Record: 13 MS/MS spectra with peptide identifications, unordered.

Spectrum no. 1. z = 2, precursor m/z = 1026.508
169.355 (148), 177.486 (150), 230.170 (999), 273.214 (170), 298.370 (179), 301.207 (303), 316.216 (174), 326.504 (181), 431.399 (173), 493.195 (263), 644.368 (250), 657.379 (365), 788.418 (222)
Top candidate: (+229.16)-AIQDMFPNM(+15.99)DQEVIR
Confidence in the match: 85%
Runners-up: (+229.16)-AIQDM(+15.99)FPNMDQEVIR (confidence 5%)
These differ only in where the modification sits.
Cleavages seen: 4 of 14 | Residues the ladder does not order: I2-D4, F6-D10, Q11-R15
Identified fragments for the leading candidate:
644.368	y5
301.207	b1
657.379	b4
788.418	b5
273.214	a1
230.170	tag ion

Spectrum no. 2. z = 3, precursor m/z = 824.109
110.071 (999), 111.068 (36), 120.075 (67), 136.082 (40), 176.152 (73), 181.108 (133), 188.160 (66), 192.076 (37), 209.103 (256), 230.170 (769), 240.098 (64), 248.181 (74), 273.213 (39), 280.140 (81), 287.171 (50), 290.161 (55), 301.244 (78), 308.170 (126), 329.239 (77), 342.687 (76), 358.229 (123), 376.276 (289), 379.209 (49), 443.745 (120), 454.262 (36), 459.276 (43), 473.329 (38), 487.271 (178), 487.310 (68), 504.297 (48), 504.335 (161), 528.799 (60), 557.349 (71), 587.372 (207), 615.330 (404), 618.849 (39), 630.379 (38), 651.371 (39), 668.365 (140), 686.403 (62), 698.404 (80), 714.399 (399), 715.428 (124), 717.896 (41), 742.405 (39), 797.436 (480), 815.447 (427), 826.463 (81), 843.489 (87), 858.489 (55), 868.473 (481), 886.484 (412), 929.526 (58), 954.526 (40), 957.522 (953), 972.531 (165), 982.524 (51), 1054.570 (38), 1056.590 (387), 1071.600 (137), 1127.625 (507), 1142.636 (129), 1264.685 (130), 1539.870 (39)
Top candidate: (+229.16)-QEQVTAAVAHAVEQQM(+15.99)QK(+229.16)
Confidence in the match: 99%
Runners-up: none close
Cleavages seen: 15 of 17 | Residues the ladder does not order: E13-Q15
Identified fragments:
376.276	y1
504.335	y2
651.371	y3
358.229	b1
487.271	b2
615.330	b3
714.399	b4
815.447	b5
886.484	b6
957.522	b7
1056.590	b8
1127.625	b9
1264.685	b10
668.365	b11(2+)
717.896	b12(2+)
487.310	y2-NH3
587.372	y3-CH4SO
715.428	y4-CH4SO
843.489	y5-CH4SO
972.531	y6-CH4SO
1071.600	y7-CH4SO
1142.636	y8-CH4SO
797.436	b5-H2O
868.473	b6-H2O
459.276	a2
686.403	a4
858.489	a6
929.526	a7
181.108	AH-CO internal
209.103	AH internal
280.140	AHA internal
308.170	VAH internal
379.209	AVAH internal
110.071	H immonium
230.170	tag ion

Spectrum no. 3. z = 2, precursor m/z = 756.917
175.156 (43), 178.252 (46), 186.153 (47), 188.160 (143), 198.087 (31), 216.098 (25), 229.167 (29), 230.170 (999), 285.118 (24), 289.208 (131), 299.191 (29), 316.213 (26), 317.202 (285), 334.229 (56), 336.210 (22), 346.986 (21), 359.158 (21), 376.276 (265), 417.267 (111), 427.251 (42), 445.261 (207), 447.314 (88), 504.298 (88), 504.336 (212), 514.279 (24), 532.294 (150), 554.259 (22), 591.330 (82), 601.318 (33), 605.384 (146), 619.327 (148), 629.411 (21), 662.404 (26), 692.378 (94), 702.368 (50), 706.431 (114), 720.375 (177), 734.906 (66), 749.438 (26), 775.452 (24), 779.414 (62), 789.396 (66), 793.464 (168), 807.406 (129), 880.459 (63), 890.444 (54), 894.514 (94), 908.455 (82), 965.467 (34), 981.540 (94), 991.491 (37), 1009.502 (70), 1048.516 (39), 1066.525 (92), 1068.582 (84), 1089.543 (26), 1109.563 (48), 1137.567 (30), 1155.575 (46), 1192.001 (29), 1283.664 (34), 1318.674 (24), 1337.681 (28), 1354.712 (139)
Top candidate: (+229.16)-SQSSTSTTGAK(+229.16)
Confidence in the match: 99%
Runners-up: none close
Cleavages seen: 10 of 10 | Residues the ladder does not order: none
Identified fragments:
376.276	y1
447.314	y2
504.336	y3
605.384	y4
706.431	y5
793.464	y6
894.514	y7
981.540	y8
1068.582	y9
317.202	b1
445.261	b2
532.294	b3
619.327	b4
720.375	b5
807.406	b6
908.455	b7
1009.502	b8
1066.525	b9
1137.567	b10
775.452	y6-H2O
427.251	b2-H2O
514.279	b3-H2O
601.318	b4-H2O
702.368	b5-H2O
789.396	b6-H2O
890.444	b7-H2O
991.491	b8-H2O
1048.516	b9-H2O
289.208	a1
417.267	a2
504.298	a3
591.330	a4
692.378	a5
779.414	a6
880.459	a7
1109.563	a10
198.087	QS-H2O internal
216.098	QS internal
230.170	tag ion

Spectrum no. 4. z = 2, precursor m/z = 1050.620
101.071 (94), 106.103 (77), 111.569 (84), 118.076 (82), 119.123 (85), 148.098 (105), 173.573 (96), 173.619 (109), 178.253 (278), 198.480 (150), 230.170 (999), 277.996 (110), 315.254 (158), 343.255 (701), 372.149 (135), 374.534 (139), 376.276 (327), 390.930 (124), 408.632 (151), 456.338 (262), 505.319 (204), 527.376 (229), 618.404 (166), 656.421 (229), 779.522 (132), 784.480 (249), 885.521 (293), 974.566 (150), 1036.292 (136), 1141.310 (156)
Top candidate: (+229.16)-LIAEQTLQENLIEK(+229.16)
Confidence in the match: 99%
Runners-up: none close
Cleavages seen: 10 of 13 | Residues the ladder does not order: L7-Q8, E9-L11
Identified fragments:
376.276	y1
505.319	y2
618.404	y3
974.566	y6
343.255	b1
456.338	b2
527.376	b3
656.421	b4
784.480	b5
885.521	b6
372.149	QEN internal
101.071	Q immonium
230.170	tag ion

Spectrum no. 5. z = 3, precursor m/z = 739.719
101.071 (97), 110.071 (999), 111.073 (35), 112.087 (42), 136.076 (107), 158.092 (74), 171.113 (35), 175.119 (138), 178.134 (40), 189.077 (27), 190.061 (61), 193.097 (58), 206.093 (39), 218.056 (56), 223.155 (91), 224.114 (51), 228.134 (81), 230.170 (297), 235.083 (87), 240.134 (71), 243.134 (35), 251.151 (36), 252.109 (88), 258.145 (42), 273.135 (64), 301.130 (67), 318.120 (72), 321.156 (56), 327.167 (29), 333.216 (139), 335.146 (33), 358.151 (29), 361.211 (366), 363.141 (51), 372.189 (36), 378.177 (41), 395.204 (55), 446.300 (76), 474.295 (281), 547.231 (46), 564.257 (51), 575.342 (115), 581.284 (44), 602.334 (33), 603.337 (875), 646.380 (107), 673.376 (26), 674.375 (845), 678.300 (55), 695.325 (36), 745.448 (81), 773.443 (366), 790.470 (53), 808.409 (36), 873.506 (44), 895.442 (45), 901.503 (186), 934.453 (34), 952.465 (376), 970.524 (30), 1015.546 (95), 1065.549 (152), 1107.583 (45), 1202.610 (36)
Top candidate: (+229.16)-MIEAVQNHIGSLNWGYR
Confidence in the match: 99%
Runners-up: none close
Cleavages seen: 15 of 16 | Residues the ladder does not order: G15-Y16
Identified fragments:
175.119	y1
395.204	y3
581.284	y4
695.325	y5
808.409	y6
895.442	y7
952.465	y8
1065.549	y9
1202.610	y10
361.211	b1
474.295	b2
603.337	b3
674.375	b4
773.443	b5
901.503	b6
1015.546	b7
158.092	y1-NH3
321.156	y2-NH3
378.177	y3-NH3
564.257	y4-NH3
678.300	y5-NH3
934.453	y8-H2O
333.216	a1
446.300	a2
575.342	a3
646.380	a4
745.448	a5
873.506	a6
171.113	AV internal
223.155	HI-CO internal
224.114	NH-CO internal
228.134	VQ internal
240.134	IGS-H2O internal
243.134	IE internal
251.151	HI internal
252.109	NH internal
258.145	IGS internal
273.135	NW-CO internal
301.130	NW internal
358.151	NWG internal
372.189	GSLN internal
101.071	Q immonium
110.071	H immonium
112.087	R-NH3 immonium
136.076	Y immonium
230.170	tag ion
111.073	H immonium iso1

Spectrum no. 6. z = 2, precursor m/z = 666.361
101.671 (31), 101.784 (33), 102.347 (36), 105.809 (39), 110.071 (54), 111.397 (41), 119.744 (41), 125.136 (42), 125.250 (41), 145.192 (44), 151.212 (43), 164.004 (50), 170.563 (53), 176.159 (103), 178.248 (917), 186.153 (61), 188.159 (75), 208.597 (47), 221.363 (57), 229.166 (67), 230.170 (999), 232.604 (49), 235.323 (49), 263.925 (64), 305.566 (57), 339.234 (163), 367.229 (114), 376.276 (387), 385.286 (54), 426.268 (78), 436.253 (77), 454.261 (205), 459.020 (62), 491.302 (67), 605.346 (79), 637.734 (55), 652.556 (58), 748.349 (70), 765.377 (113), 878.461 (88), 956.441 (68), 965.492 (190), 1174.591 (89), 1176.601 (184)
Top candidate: (+229.16)-HSIC(+57.02)NDK(+229.16)
Confidence in the match: 99%
Runners-up: none close
Cleavages seen: 6 of 6 | Residues the ladder does not order: none
Identified fragments:
376.276	y1
491.302	y2
605.346	y3
765.377	y4
878.461	y5
965.492	y6
367.229	b1
454.261	b2
956.441	b6
748.349	y4-NH3
436.253	b2-H2O
339.234	a1
426.268	a2
110.071	H immonium
230.170	tag ion

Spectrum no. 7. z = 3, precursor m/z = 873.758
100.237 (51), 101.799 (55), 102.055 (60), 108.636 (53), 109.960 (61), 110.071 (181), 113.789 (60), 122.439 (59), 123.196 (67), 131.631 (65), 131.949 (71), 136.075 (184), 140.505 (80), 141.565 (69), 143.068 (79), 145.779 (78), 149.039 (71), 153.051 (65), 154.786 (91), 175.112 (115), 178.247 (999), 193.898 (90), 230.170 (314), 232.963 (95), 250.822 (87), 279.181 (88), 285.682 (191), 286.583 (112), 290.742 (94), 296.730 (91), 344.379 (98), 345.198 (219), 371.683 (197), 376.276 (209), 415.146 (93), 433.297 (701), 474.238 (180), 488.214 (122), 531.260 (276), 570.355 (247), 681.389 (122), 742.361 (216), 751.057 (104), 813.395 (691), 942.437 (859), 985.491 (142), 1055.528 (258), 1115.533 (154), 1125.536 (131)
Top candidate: (+229.16)-DEGPNAEISYSIEDGNEHGK(+229.16)
Confidence in the match: 99%
Runners-up: none close
Cleavages seen: 11 of 19 | Residues the ladder does not order: P4-N5, S9-E13, D14-E17
Identified fragments:
376.276	y1
433.297	y2
570.355	y3
285.682	y3(2+)
985.491	y7
345.198	b1
474.238	b2
531.260	b3
742.361	b5
813.395	b6
942.437	b7
1055.528	b8
681.389	y4-H2O
1125.536	b9-NH3
102.055	E immonium
110.071	H immonium
136.075	Y immonium
230.170	tag ion

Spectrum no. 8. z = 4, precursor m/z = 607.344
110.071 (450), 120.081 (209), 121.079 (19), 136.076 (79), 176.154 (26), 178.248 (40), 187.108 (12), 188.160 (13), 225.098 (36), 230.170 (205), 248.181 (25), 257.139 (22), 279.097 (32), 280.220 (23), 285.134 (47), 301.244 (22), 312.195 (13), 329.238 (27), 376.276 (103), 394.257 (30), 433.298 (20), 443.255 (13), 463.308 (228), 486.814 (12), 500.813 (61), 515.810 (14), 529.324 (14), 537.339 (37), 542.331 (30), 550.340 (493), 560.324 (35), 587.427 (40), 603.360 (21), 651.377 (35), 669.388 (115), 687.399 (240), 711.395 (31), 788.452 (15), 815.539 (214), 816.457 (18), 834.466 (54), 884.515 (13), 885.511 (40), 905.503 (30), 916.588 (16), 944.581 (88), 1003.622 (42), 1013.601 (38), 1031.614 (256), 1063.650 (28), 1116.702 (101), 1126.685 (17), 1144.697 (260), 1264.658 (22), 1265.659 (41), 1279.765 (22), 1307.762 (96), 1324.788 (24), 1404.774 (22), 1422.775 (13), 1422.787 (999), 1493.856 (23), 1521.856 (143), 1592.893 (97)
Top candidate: (+229.16)-K(+229.16)LDESIYDVAFHSSK(+229.16)
Confidence in the match: 99%
Runners-up: none close
Cleavages seen: 13 of 14 | Residues the ladder does not order: L2-D3
Identified fragments:
376.276	y1
463.308	y2
550.340	y3
687.399	y4
834.466	y5
905.503	y6
587.427	b1
815.539	b3
944.581	b4
1031.614	b5
1144.697	b6
1307.762	b7
1422.787	b8
1521.856	b9
1592.893	b10
669.388	y4-H2O
816.457	y5-H2O
1264.658	y9-H2O
1013.601	b5-H2O
1126.685	b6-H2O
1404.774	b8-H2O
916.588	a4
1003.622	a5
1116.702	a6
1279.765	a7
1493.856	a9
225.098	HS internal
257.139	FH-CO internal
279.097	YD internal
285.134	FH internal
110.071	H immonium
120.081	F immonium
136.076	Y immonium
230.170	tag ion

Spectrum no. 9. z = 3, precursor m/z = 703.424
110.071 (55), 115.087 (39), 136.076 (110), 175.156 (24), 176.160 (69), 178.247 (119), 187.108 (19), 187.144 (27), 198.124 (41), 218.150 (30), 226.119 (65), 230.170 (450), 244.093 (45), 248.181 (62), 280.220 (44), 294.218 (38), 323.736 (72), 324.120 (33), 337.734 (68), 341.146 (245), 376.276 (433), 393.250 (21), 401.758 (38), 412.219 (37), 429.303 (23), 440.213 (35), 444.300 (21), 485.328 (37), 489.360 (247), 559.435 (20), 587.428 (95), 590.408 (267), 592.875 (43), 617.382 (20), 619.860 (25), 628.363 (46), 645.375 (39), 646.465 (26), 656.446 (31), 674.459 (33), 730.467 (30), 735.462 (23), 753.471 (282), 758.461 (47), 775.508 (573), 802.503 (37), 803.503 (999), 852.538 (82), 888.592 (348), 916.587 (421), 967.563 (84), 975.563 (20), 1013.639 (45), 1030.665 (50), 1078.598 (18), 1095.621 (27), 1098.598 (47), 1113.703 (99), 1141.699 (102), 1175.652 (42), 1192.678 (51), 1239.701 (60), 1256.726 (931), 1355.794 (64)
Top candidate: (+229.16)-K(+229.16)SELPQDVYTIK(+229.16)
Confidence in the match: 99%
Runners-up: none close
Cleavages seen: 11 of 11 | Residues the ladder does not order: none
Identified fragments:
376.276	y1
489.360	y2
590.408	y3
753.471	y4
852.538	y5
967.563	y6
1095.621	y7
1192.678	y8
587.428	b1
294.218	b1(2+)
674.459	b2
337.734	b2(2+)
803.503	b3
916.587	b4
1013.639	b5
1141.699	b6
1256.726	b7
1355.794	b8
735.462	y4-H2O
1078.598	y7-NH3
1175.652	y8-NH3
656.446	b2-H2O
393.250	b3-H2O(2+)
1239.701	b7-NH3
619.860	b7-H2O(2+)
559.435	a1
646.465	a2
775.508	a3
888.592	a4
1113.703	a6
198.124	PQ-CO internal
226.119	PQ internal
244.093	QD internal
341.146	PQD internal
440.213	PQDV internal
136.076	Y immonium
230.170	tag ion

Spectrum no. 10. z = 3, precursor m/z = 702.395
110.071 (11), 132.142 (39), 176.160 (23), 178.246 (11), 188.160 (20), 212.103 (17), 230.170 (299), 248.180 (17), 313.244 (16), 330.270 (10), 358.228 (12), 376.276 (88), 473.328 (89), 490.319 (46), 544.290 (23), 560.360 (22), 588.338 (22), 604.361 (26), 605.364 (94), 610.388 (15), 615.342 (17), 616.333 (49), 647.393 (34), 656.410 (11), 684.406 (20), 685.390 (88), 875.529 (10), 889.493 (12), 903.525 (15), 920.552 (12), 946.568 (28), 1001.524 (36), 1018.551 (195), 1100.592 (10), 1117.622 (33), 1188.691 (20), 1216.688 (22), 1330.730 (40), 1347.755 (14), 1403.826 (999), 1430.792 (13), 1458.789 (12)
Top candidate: (+229.16)-QLRFEDVVNQSSPK(+229.16)
Confidence in the match: 99%
Runners-up: none close
Cleavages seen: 10 of 13 | Residues the ladder does not order: L2-E5
Identified fragments:
376.276	y1
473.328	y2
560.360	y3
647.393	y4
889.493	y6
358.228	b1
903.525	b5
1018.551	b6
1117.622	b7
1216.688	b8
1330.730	b9
1458.789	b10
610.388	b3-NH3
1001.524	b6-NH3
1100.592	b7-NH3
875.529	a5
1188.691	a8
1430.792	a10
230.170	tag ion

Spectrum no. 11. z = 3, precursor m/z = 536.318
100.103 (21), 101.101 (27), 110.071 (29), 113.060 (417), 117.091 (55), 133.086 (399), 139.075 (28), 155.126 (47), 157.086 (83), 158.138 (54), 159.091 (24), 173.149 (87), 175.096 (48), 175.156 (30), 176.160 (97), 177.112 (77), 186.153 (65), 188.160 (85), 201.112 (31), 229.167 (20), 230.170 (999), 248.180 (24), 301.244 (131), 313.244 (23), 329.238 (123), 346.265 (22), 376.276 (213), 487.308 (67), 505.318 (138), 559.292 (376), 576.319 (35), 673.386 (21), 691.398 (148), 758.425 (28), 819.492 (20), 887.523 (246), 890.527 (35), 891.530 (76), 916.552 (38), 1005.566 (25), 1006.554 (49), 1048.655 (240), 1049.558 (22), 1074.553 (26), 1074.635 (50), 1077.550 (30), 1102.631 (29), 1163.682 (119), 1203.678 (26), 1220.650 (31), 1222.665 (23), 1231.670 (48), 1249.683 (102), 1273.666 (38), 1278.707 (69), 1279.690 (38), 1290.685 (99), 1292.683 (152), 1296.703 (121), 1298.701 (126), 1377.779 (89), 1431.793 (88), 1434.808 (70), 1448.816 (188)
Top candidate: (+229.16)-VDDK(+229.16)WEK(+229.16)
Confidence in the match: 99%
Runners-up: none close
Cleavages seen: 6 of 6 | Residues the ladder does not order: none
Identified fragments:
376.276	y1
505.318	y2
691.398	y3
1048.655	y4
1163.682	y5
1278.707	y6
329.238	b1
559.292	b3
916.552	b4
1102.631	b5
1231.670	b6
487.308	y2-H2O
673.386	y3-H2O
301.244	a1
1074.635	a5
1203.678	a6
159.091	W immonium
230.170	tag ion

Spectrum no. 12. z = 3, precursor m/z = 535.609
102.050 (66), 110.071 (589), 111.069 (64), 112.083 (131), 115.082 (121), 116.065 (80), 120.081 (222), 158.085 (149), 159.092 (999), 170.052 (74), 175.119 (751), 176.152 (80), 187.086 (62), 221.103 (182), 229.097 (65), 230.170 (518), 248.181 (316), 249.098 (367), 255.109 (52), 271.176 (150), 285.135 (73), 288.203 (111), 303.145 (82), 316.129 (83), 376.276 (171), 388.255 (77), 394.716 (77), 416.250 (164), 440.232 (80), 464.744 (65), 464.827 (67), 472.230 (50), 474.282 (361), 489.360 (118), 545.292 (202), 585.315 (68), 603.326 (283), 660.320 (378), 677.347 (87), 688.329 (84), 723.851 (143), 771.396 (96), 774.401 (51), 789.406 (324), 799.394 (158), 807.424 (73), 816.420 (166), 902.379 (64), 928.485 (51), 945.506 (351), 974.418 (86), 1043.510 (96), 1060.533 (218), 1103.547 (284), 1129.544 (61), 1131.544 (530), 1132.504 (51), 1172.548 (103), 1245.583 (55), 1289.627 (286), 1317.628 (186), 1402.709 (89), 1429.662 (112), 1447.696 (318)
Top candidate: (+229.16)-WEDRWEWLR
Confidence in the match: 99%
Runners-up: none close
Cleavages seen: 8 of 8 | Residues the ladder does not order: none
Identified fragments:
175.119	y1
288.203	y2
474.282	y3
603.326	y4
789.406	y5
945.506	y6
1060.533	y7
416.250	b1
545.292	b2
660.320	b3
816.420	b4
1131.544	b6
1317.628	b7
271.176	y2-NH3
585.315	y4-H2O
771.396	y5-H2O
928.485	y6-NH3
464.744	y6-NH3(2+)
1043.510	y7-NH3
1172.548	y8-NH3
799.394	b4-NH3
388.255	a1
1103.547	a6
1289.627	a7
316.129	WE internal
472.230	RWE internal
159.092	W immonium
230.170	tag ion

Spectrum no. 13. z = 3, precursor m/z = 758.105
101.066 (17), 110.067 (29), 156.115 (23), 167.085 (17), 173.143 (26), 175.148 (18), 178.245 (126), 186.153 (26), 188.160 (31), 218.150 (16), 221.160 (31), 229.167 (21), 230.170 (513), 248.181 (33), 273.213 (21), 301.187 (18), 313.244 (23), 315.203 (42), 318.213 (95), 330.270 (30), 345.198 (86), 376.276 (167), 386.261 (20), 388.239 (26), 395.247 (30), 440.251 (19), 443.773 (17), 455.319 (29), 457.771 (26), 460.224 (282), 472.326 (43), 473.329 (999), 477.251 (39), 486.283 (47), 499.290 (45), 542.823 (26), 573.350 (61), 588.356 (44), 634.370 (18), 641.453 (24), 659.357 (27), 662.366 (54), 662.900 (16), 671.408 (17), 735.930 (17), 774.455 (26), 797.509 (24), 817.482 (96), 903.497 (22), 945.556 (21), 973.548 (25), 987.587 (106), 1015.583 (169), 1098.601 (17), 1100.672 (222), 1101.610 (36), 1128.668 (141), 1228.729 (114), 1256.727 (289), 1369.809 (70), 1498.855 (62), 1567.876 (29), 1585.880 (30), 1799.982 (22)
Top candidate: (+229.16)-DDK(+229.16)PTLQLESVDPK(+229.16)
Confidence in the match: 99%
Runners-up: none close
Cleavages seen: 13 of 13 | Residues the ladder does not order: none
Identified fragments:
376.276	y1
473.329	y2
588.356	y3
774.455	y5
903.497	y6
345.198	b1
460.224	b2
817.482	b3
457.771	b4(2+)
1015.583	b5
1128.668	b6
1256.727	b7
1369.809	b8
1498.855	b9
1585.880	b10
1799.982	b12
455.319	y2-H2O
499.290	b5-H2O(2+)
1567.876	b10-H2O
987.587	a5
1100.672	a6
1228.729	a7
440.251	PTLQ internal
230.170	tag ion

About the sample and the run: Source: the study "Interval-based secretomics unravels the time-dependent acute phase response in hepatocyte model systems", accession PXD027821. Species sampled: Homo sapiens. The study measures time-resolved protein secretion of the hepatocyte cell lines HepG2 and HepaRG after acute-phase stimulation with IL1b or IL6, using short serum-free collection windows over several days. It also tests ADAM and matrix metalloprotease inhibitors, such as TAPI-0, for their effect on cell surface shedding. Samples were multiplexed with TMT labels. The digesting enzyme was trypsin. For these measurements the instrument was Q Exactive.